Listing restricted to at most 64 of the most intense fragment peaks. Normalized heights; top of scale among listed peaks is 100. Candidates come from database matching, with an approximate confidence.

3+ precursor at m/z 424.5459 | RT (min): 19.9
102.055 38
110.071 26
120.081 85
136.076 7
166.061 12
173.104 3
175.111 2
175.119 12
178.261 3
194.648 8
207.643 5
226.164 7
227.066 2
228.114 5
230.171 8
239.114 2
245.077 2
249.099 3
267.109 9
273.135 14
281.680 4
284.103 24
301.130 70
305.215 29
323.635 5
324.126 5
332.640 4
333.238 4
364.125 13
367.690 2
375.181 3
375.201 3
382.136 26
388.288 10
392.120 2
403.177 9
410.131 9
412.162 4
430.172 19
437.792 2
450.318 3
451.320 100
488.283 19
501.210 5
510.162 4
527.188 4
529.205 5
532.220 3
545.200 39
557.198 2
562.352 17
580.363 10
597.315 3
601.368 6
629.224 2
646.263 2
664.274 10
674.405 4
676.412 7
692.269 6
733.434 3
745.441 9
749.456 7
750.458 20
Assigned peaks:
451.320,y1
226.164,y1^2+
580.363,y2
301.130,b2
430.172,b3
545.200,b4
692.269,b5
562.352,y2-H2O
281.680,y2-H2O^2+
412.162,b3-H2O
527.188,b4-H2O
273.135,a2
664.274,a5
227.066,internal ED-H2O
239.114,internal HE-CO
245.077,internal ED
249.099,internal HE-H2O
267.109,internal HE
364.125,internal HED-H2O
382.136,internal HED
529.205,internal HEDF
102.055,imm(E)
110.071,imm(H)
120.081,imm(F)
136.076,imm(Y)
305.215,cleaved tag
Best match: YHEDFEK(+304.21) (very likely, 95%)
Formula: C52[13C]7H83N11[15N]2O18; Calculated mass: 1270.6155 Da; Mass error: +0.3 ppm; Precursor neutral mass: 1270.616 Da; Order not fixed by the main ion series: Y1-H2

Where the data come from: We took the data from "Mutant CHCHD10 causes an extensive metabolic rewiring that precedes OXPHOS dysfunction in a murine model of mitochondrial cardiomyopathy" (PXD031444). The specimen is from Mus musculus. The sample: material: heart. Digest: trypsin. Data were collected with HCD fragmentation on Orbitrap Fusion Lumos.